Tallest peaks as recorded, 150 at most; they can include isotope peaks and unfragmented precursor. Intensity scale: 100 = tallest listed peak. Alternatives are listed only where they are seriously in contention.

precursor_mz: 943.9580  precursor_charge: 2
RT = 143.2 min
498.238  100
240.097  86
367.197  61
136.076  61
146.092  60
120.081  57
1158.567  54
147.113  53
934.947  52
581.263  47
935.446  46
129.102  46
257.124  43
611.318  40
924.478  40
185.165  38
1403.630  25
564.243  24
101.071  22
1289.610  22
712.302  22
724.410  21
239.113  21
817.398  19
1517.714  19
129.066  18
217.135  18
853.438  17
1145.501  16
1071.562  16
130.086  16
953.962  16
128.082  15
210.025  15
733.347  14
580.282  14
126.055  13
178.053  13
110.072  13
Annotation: [(147.113, "y1"), (367.197, "y3"), (498.238, "y4"), (611.318, "y5"), (724.410, "y6"), (853.438, "y7"), (924.478, "y8"), (1071.562, "y9"), (1158.567, "y10"), (1289.610, "y11"), (1517.714, "y13"), (257.124, "b2"), (129.102, "y1-H2O"), (130.086, "y1-NH3"), (239.113, "b2-H2O"), (240.097, "b2-NH3"), (580.282, "b5-H2O"), (581.263, "b5-NH3"), (712.302, "b6-NH3"), (1145.501, "b10-H2O"), (101.071, "a1"), (934.947, "p-H2O^2"), (120.081, "immonium F"), (136.076, "immonium Y"), (935.446, "p-H2O^2 13C")]
Best candidate: QQLNNMSFAEIIMGYK (secure, 99%)
Formula: C83H131N21O25S2; Precursor mass error: -2.8 ppm; Neutral mass: 1885.901 Da

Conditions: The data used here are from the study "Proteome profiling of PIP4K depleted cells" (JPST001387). The sample analysed here came from Homo sapiens. U2OS cells depleted of PIP4K2A, PIP4K2B or both; proteome digestion and LC-MS/MS on a Q Exactive. The sample: strain: U2OS; material: cells. Enzymatic digestion was performed using trypsin. Instrument: Q Exactive.